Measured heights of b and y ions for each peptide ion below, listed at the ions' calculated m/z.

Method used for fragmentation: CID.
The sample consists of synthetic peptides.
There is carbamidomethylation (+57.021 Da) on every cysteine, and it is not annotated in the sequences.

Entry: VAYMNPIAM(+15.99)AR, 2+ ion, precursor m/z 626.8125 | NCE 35
246.156: 12.8 <y2>, 289.160: 7.3 <y5²⁺>, 334.176: 21.4 <b3>, 337.686: 2.0 <y6²⁺>, 393.191: 11.4 <y3>, 460.228: 4.9 <y8²⁺>
464.229: 19.1 <y4>, 465.217: 9.8 <b4>, 541.760: 95.9 <y9²⁺>, 577.278: 18.6 <y10²⁺>, 577.313: 18.6 <y5>, 579.260: 39.8 <b5>
674.365: 100.0 <y6>, 676.312: 5.5 <b6>, 788.408: 67.5 <y7>, 789.396: 21.9 <b7>, 860.433: 7.3 <b8>, 919.449: 24.6 <y8>
1007.469: 16.4 <b9>, 1078.506: 9.6 <b10>, 1082.512: 12.6 <y9>, 1153.549: 0.6 <y10>

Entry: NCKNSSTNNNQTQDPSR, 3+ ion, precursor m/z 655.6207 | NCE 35
259.113: 1.8 <b4²⁺>, 262.151: 3.0 <y2>, 275.081: 2.3 <b2>, 352.172: 3.1 <y6²⁺>, 359.204: 36.5 <y3>, 403.176: 0.8 <b3>
453.690: 2.1 <b8²⁺>, 473.223: 7.0 <y8²⁺>, 474.231: 25.0 <y4>, 517.219: 3.9 <b4>, 567.733: 11.6 <b10²⁺>, 587.266: 9.0 <y10²⁺>
602.289: 27.5 <y5>, 604.251: 7.7 <b5>, 631.763: 34.4 <b11²⁺>, 637.790: 100.0 <y11²⁺>, 681.306: 10.7 <y12²⁺>, 691.283: 7.1 <b6>
703.337: 41.7 <y6>, 746.316: 1.1 <b13²⁺>, 781.843: 2.7 <y14²⁺>, 792.331: 10.2 <b7>, 803.829: 45.0 <b14²⁺>, 831.396: 20.6 <y7>
845.891: 12.5 <y15²⁺>, 906.373: 3.6 <b8>, 945.438: 14.1 <y8>, 1020.416: 3.3 <b9>, 1059.481: 2.1 <y9>, 1134.459: 2.0 <b10>
1262.518: 2.0 <b11>, 1274.572: 1.9 <y11>

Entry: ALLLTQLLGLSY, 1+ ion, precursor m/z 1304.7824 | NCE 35
411.297: 0.9 <b4>, 439.219: 0.2 <y4>, 512.344: 0.8 <b5>, 552.303: 0.4 <y5>, 640.403: 3.1 <b6>, 665.387: 0.9 <y6>
753.487: 13.6 <b7>, 793.445: 3.5 <y7>, 866.571: 21.3 <b8>, 894.493: 2.6 <y8>, 923.592: 61.4 <b9>, 1007.577: 1.4 <y9>
1036.677: 100.0 <b10>, 1120.661: 1.1 <y10>, 1123.708: 68.6 <b11>, 1233.745: 0.1 <y11>

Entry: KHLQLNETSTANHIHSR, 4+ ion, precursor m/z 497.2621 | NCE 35
175.119: 2.9 <y1>, 190.126: 0.6 <b3²⁺>, 200.109: 1.2 <y3²⁺>, 207.467: 0.5 <b5³⁺>, 217.122: 0.6 <y5³⁺>, 245.482: 2.1 <b6³⁺>
254.156: 0.7 <b4²⁺>, 255.137: 1.1 <y6³⁺>, 256.651: 2.2 <y4²⁺>, 262.151: 4.7 <y2>, 266.161: 4.1 <b2>, 288.496: 4.4 <b7³⁺>
310.698: 4.1 <b5²⁺>, 312.498: 1.4 <y8³⁺>, 322.179: 0.4 <b8³⁺>, 325.180: 4.3 <y5²⁺>, 341.509: 3.8 <y9³⁺>, 351.189: 6.8 <b9³⁺>
367.719: 8.7 <b6²⁺>, 375.192: 6.8 <y10³⁺>, 379.245: 12.5 <b3>, 382.202: 6.1 <y6²⁺>, 384.872: 1.4 <b10³⁺>, 399.210: 26.7 <y3>
408.551: 3.6 <b11³⁺>, 417.720: 22.5 <y7²⁺>, 418.206: 22.5 <y11³⁺>, 432.240: 27.9 <b7²⁺>, 456.220: 20.9 <y12³⁺>, 468.244: 26.1 <y8²⁺>
482.764: 47.5 <b8²⁺>, 492.251: 0.3 <b13³⁺>, 507.304: 6.2 <b4>, 511.760: 54.6 <y9²⁺>, 512.294: 51.8 <y4>, 526.280: 4.8 <b9²⁺>
536.601: 7.9 <y14³⁺>, 562.284: 100.0 <y10²⁺>, 574.296: 35.4 <y15³⁺>, 575.632: 9.9 <b15³⁺>, 604.643: 4.5 <b16³⁺>, 612.323: 6.7 <b11²⁺>
620.388: 34.8 <b5>, 626.805: 50.0 <y11²⁺>, 649.353: 24.5 <y5>, 669.344: 5.6 <b12²⁺>, 683.827: 27.4 <y12²⁺>, 734.431: 5.4 <b6>
737.873: 8.4 <b13²⁺>, 740.369: 11.6 <y13²⁺>, 763.396: 1.8 <y6>, 794.416: 0.6 <b14²⁺>, 804.398: 0.7 <y14²⁺>, 834.433: 1.6 <y7>
860.940: 1.2 <y15²⁺>, 863.473: 5.1 <b7>, 935.481: 0.6 <y8>, 964.521: 0.7 <b8>, 1022.513: 0.3 <y9>, 1051.553: 0.2 <b9>
1123.560: 0.1 <y10>, 1337.681: 0.1 <b12>

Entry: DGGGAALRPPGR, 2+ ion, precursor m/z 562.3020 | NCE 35
173.056: 0.2 <b2>, 175.119: 2.0 <y1>, 230.077: 0.2 <b3>, 232.140: 0.2 <y2>, 287.099: 0.7 <b4>, 329.193: 1.1 <y3>
348.219: 0.6 <y6²⁺>, 349.683: 0.6 <b8²⁺>, 358.136: 0.6 <b5>, 383.738: 1.2 <y7²⁺>, 398.209: 0.2 <b9²⁺>, 419.256: 1.0 <y8²⁺>
426.246: 14.7 <y4>, 429.173: 1.2 <b6>, 447.767: 0.5 <y9²⁺>, 475.246: 0.6 <b11²⁺>, 476.278: 1.9 <y10²⁺>, 504.789: 100.0 <y11²⁺>
542.257: 0.8 <b7>, 582.347: 0.8 <y5>, 695.431: 0.6 <y6>, 698.358: 9.2 <b8>, 766.468: 0.9 <y7>, 795.411: 0.8 <b9>
837.505: 0.5 <y8>, 894.527: 0.2 <y9>, 949.485: 3.4 <b11>, 951.548: 0.2 <y10>

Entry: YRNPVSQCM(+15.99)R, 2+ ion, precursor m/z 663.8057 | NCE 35
315.672: 1.1 <b5²⁺>, 320.172: 69.0 <b2>, 322.154: 2.7 <y2>, 349.141: 0.8 <y5²⁺>, 359.188: 1.0 <b6²⁺>, 423.217: 0.9 <b7²⁺>
434.215: 84.9 <b3>, 447.202: 4.6 <y7²⁺>, 482.185: 9.1 <y3>, 503.232: 6.6 <b8²⁺>, 504.223: 6.8 <y8²⁺>, 531.267: 5.4 <b4>
576.750: 2.5 <b9²⁺>, 582.274: 5.8 <y9²⁺>, 610.244: 68.9 <y4>, 630.336: 76.6 <b5>, 697.276: 39.8 <y5>, 717.368: 18.6 <b6>
796.344: 6.2 <y6>, 845.426: 35.2 <b7>, 893.397: 100.0 <y7>, 1005.457: 22.7 <b8>, 1007.440: 83.7 <y8>, 1152.492: 20.5 <b9>
1163.541: 0.7 <y9>

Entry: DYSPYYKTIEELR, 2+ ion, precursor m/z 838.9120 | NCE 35
279.098: 2.1 <b2>, 288.203: 12.9 <y2>, 366.130: 1.7 <b3>, 417.246: 5.9 <y3>, 444.761: 1.7 <y7²⁺>, 459.206: 0.1 <b7²⁺>
463.182: 0.8 <b4>, 526.293: 2.8 <y8²⁺>, 546.288: 6.6 <y4>, 566.271: 0.1 <b9²⁺>, 607.824: 7.5 <y9²⁺>, 626.246: 2.7 <b5>
630.793: 0.4 <b10²⁺>, 656.351: 100.0 <y10²⁺>, 659.372: 10.5 <y5>, 695.314: 0.7 <b11²⁺>, 699.867: 30.7 <y11²⁺>, 751.856: 0.2 <b12²⁺>
760.420: 43.3 <y6>, 781.398: 66.0 <y12²⁺>, 789.309: 5.8 <b6>, 888.515: 32.4 <y7>, 917.404: 0.8 <b7>, 1018.452: 2.7 <b8>
1051.578: 30.0 <y8>, 1131.536: 1.9 <b9>, 1214.642: 7.9 <y9>, 1260.578: 3.1 <b10>, 1311.694: 22.1 <y10>, 1389.621: 6.0 <b11>
1398.726: 3.4 <y11>, 1502.705: 1.5 <b12>, 1561.790: 0.1 <y12>

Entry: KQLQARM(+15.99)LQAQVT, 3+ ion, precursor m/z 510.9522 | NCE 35
219.134: 4.0 <y2>, 249.655: 0.1 <b4²⁺>, 257.161: 0.1 <b2>, 285.174: 0.3 <b5²⁺>, 347.193: 0.6 <y3>, 363.224: 0.1 <b6²⁺>
370.245: 0.2 <b3>, 418.230: 1.4 <y4>, 436.742: 0.3 <b7²⁺>, 493.284: 3.6 <b8²⁺>, 498.303: 2.0 <b4>, 517.277: 0.1 <y9²⁺>
546.288: 0.2 <y5>, 557.313: 19.1 <b9²⁺>, 569.341: 0.1 <b5>, 581.306: 0.2 <y10²⁺>, 592.832: 3.1 <b10²⁺>, 656.861: 36.8 <b11²⁺>
659.372: 1.0 <y6>, 701.877: 1.3 <y12²⁺>, 706.396: 100.0 <b12²⁺>, 725.442: 0.1 <b6>, 806.408: 0.1 <y7>, 985.561: 0.1 <b8>
1184.657: 0.1 <b10>